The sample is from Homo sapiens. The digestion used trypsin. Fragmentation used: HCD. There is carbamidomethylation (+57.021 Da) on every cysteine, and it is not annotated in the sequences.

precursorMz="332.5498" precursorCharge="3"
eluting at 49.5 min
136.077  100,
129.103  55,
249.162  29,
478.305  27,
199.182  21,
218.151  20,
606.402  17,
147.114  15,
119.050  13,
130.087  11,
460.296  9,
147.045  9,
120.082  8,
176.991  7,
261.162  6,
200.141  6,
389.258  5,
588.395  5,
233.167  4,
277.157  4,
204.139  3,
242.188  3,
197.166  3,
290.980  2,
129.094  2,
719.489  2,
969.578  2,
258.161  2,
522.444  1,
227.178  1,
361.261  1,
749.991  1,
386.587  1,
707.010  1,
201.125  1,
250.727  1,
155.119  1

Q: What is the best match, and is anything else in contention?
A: YLIKFLAK
Estimated confidence: 99%

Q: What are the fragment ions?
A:
mz,ion
147.114,y1
218.151,y2
478.305,y4
606.402,y5
719.489,y6
277.157,b2
129.103,y1-H2O
130.087,y1-NH3
200.141,y2-H2O
201.125,y2-NH3
460.296,y4-H2O
249.162,a2
199.182,int. LI-CO
227.178,int. LI
233.167,int. FL-CO
242.188,int. IK
261.162,int. FL
389.258,int. IKF
120.082,imm F
136.077,imm Y

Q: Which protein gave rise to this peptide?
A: Rho GTPase-activating protein 17 (ARHGAP17, Q68EM7), residues 377 to 384.

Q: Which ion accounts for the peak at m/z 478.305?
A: The ion observed at m/z 478.305 is y4. It represents the last 4 residues (FLAK), charge 1+.

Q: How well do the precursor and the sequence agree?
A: Using the theoretical m/z of 332.5478, one obtains an error of +6.0 ppm.

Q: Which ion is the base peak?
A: m/z 136.077 is due to imm Y, that is, the immonium ion of tyrosine.